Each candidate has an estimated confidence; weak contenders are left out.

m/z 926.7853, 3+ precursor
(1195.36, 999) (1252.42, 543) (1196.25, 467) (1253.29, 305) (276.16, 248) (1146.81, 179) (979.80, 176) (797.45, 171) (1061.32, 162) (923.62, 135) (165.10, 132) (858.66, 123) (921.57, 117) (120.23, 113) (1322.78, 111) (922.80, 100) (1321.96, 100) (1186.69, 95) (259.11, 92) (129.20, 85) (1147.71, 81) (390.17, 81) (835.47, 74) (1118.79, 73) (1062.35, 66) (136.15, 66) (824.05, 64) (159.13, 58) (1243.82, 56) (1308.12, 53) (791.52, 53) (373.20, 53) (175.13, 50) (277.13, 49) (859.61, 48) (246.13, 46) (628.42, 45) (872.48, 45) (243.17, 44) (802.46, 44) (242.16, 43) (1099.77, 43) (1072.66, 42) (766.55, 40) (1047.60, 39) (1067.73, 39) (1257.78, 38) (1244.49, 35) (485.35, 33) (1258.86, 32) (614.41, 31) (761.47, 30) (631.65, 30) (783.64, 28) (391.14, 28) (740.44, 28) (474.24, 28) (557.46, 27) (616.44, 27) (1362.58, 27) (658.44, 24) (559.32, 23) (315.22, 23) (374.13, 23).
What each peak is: 136.15 immonium Y, 159.13 immonium W, 175.13 y_1, 246.13 y_2, 259.11 b_2-17, 276.16 b_2, 373.20 b_3-17, 390.17 b_3, 391.14 b_3 iso1, 658.44 b_6, 761.47 y_6, 766.55 y_12^2, 797.45 y_20^3, 858.66 y_14^2, 979.80 y_16^2, 1061.32 y_17^2, 1146.81 y_19^2, 1195.36 y_20^2, 1244.49 y_10-17, 1252.42 y_21^2
Leading candidate: FQNPGNYLELANRFPQQAWEEAR, 99%
Modifications: none
Formula: C125H180N36O37
Calculated mass: 2777.3310 Da
Error: +1.1 ppm
Protein: S phase cyclin A-associated protein in the ER (Scaper, F8VQ70)
Precursor neutral mass: 2777.334 Da

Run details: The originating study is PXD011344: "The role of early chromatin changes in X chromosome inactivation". The sample comes from Mus musculus. Conditions of this sample: strain: TX1072 female embryonic stem cell line or derived clone; material: embryonic stem cell nuclear extract; extract: anti-FLAG immunoprecipitation, on-bead digest. Proteolysis was carried out with trypsin. Measured on Orbitrap Fusion (HCD). Fragment tolerance: 0.5 m/z.